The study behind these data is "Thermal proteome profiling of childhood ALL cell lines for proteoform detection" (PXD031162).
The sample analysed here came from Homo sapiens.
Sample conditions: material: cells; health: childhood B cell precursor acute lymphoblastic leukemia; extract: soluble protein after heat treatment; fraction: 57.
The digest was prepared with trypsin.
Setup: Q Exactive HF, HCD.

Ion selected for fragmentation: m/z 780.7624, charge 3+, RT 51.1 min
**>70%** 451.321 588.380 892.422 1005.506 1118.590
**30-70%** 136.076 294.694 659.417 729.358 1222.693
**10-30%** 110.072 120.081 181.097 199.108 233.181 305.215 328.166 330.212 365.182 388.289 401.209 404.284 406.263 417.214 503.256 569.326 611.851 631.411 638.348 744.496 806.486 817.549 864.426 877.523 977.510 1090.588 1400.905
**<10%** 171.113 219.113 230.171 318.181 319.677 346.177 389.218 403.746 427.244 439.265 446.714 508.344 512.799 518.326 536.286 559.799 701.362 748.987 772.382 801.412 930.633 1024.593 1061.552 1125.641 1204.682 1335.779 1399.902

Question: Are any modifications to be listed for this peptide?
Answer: Yes. Modification list: a TMTpro tag on the N-terminus, carbamidomethylation on C3 and a TMTpro tag on K14.

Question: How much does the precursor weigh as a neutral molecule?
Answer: Neutral mass: 2339.265 Da; formula: (m/z − 1.00728) × 3.

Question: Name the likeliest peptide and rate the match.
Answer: (tmtpro)-TYC(cam)YLLPTFAFAHK(tmtpro)
Confidence: 99%

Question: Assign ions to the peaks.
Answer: 892.422 -> b4, 1005.506 -> b5, 451.321 -> y1, 1118.590 -> b6, 588.380 -> y2, 136.076 -> immonium Y, 729.358 -> b3, 659.417 -> y3, 1222.693 -> y8, 294.694 -> y2(2+), 806.486 -> y4, 110.072 -> immonium H, 120.081 -> immonium F, 181.097 -> internal-PT-H2O, 417.214 -> internal-PTFA, 569.326 -> b2, 877.523 -> y5, 305.215 -> cleaved tag, 864.426 -> a4, 611.851 -> y8(2+), 199.108 -> internal-PT, 328.166 -> internal-PTF-H2O, 330.212 -> y3(2+), 406.263 -> b1, 977.510 -> a5, 1090.588 -> a6, 346.177 -> internal-PTF, 171.113 -> internal-PT-CO, 1024.593 -> y6, 439.265 -> y5(2+), 403.746 -> y4(2+), 512.799 -> y6(2+), 1125.641 -> y7, 1335.779 -> y9, 1204.682 -> y8-H2O, 701.362 -> a3, 219.113 -> internal-FA
Looks chimeric with: (tmtpro)-VNIIPVIGK(tmtpro) (2+, m/z 781.02): 508.344 -> y2, 518.326 -> b2, 631.411 -> b3, 744.496 -> b4, 817.549 -> y5, 930.633 -> y6